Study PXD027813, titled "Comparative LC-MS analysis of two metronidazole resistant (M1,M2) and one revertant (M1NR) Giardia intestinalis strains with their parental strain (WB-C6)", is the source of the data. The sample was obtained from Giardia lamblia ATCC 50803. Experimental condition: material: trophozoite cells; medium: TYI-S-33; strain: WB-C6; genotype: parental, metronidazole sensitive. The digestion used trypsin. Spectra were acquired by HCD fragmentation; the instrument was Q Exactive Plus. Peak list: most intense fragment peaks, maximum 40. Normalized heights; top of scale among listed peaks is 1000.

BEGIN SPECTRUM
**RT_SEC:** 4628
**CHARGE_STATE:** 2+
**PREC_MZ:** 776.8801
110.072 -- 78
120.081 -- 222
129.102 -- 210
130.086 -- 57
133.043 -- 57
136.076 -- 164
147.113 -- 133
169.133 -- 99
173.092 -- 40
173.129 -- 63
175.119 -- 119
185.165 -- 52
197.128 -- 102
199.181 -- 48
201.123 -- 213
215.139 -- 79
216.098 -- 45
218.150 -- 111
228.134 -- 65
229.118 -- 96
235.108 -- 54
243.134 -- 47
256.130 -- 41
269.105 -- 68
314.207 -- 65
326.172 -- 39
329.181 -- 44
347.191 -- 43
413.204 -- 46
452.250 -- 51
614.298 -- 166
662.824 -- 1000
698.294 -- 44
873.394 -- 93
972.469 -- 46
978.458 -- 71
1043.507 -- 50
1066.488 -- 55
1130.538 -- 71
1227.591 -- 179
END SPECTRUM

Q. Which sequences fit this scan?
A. DLPPSAVTFYDEAK
Confidence: high

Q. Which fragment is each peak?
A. 147.113 (y_1); 218.150 (y_2); 347.191 (y_3); 873.394 (y_7); 972.469 (y_8); 1043.507 (y_9); 1130.538 (y_10); 1227.591 (y_11); 614.298 (y_11^2+); 662.824 (y_12^2+); 229.118 (b_2); 326.172 (b_3); 129.102 (y_1-H2O); 130.086 (y_1-NH3); 329.181 (y_3-H2O); 201.123 (a_2); 256.130 (internal-PSA); 452.250 (internal-PPSAV); 120.081 (immonium F); 136.076 (immonium Y)

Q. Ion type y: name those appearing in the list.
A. y1, y2, y3, y7, y8, y9, y10, y11 and y12.

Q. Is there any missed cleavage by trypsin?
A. Count: 0.